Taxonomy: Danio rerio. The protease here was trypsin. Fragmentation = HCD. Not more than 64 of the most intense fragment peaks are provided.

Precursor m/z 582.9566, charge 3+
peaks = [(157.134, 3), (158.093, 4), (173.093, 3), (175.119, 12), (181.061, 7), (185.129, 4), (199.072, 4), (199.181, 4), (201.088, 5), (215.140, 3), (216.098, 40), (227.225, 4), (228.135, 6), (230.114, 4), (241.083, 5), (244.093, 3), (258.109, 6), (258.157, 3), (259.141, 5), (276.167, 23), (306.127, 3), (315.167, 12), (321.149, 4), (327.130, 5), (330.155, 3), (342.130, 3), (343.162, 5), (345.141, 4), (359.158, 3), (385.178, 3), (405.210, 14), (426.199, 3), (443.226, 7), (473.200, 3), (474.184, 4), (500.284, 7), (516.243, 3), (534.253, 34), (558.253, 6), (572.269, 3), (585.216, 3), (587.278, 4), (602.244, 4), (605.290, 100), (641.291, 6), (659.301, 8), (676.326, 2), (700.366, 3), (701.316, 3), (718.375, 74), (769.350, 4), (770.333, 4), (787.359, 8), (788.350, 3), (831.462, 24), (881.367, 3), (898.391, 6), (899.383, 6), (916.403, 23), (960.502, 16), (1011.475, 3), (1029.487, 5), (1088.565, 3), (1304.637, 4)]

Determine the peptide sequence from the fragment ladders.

A neutral mass of 1745.848 Da follows from the precursor at m/z 582.9566 with charge 3+.

The y ladder begins at 19.018 (water plus a proton) and is read from the C-terminus:
y1 175.119: +156.101 = R
y2 276.167: +101.048 = T
y3 405.210: +129.043 = E
y4 534.253: +129.043 = E
y5 605.290: +71.037 = A
y6 718.375: +113.085 = L/I
y7 831.462: +113.087 = L/I
y8 960.502: +129.040 = E
y9 1088.565: +128.063 = Q
y11 1304.637: +216.072 = a gap that fits D + T, or E + S (order open)
Going from the last y ion to the whole peptide (MH+): 442.22 = a gap (residues unknown)

b series, reading in from the N-terminus, initial value a proton (1.007):
b2 216.098: +215.091 = a gap that fits N + T, or Q + S (order open)
b3 315.167: +99.069 = V
b4 443.226: +128.059 = Q
b5 558.253: +115.027 = D
b6 659.301: +101.048 = T
b7 787.359: +128.058 = Q
b8 916.403: +129.044 = E
b9 1029.487: +113.084 = L/I

Putting the steps together: <gap 215.091>VQDTQELLAEETR. This is not a full sequence. Leu and Ile weigh the same, so both are written L.

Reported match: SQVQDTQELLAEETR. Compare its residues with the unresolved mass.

SQ accounts for the 215.091 gap (calc. 215.091).
Whole peptide: calculated 1745.843 Da, measured 1745.848.

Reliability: secure, 99%
Explained peaks: internal LA-CO at 157.134, y1-NH3+ at 158.093, internal AE-CO at 173.093, y1+ at 175.119, internal LA at 185.129, b2-NH3+ at 199.072, internal AE at 201.088, b2+ at 216.098, internal QV at 228.135, internal TQ at 230.114, internal QD at 244.093, internal QE at 258.109, y2-H2O+ at 258.157, y2-NH3+ at 259.141, y2+ at 276.167, b3+ at 315.167, internal QDT-H2O at 327.130, internal VQD at 343.162, internal QDT at 345.141, internal TQE at 359.158, y3+ at 405.210, b4-NH3+ at 426.199, b4+ at 443.226, internal QDTQ at 473.200, internal DTQE at 474.184, y4-H2O+ at 516.243, y4+ at 534.253, b5+ at 558.253, y5-H2O+ at 587.278, y5+ at 605.290, b6-H2O+ at 641.291, b6+ at 659.301, y6-H2O+ at 700.366, y6+ at 718.375, b7-H2O+ at 769.350, b7-NH3+ at 770.333, b7+ at 787.359, y7+ at 831.462, b8-H2O+ at 898.391, b8-NH3+ at 899.383, b8+ at 916.403, y8+ at 960.502, b9-H2O+ at 1011.475, b9+ at 1029.487, y9+ at 1088.565, y11+ at 1304.637